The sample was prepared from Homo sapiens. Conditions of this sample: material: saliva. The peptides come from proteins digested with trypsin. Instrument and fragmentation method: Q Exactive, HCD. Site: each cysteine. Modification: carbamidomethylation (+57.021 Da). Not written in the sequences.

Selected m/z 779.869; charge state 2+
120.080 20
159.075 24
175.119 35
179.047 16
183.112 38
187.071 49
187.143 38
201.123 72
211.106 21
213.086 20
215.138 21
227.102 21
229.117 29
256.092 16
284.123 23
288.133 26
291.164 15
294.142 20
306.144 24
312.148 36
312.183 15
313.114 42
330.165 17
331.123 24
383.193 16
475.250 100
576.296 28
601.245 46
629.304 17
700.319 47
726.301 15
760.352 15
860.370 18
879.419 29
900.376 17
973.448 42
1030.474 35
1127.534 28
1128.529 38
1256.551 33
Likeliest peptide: GSVTFHCALGPEVAN
ID confidence: 0.75
Assigned peaks: 187.071 y2-17, 973.448 b9, 1128.529 b11 M+1, 1030.474 b10, 1256.551 b12, 1127.534 b11, 284.123 internal GPE, 120.080 F immonium, 860.370 b8, 629.304 b6, 383.193 internal GPEV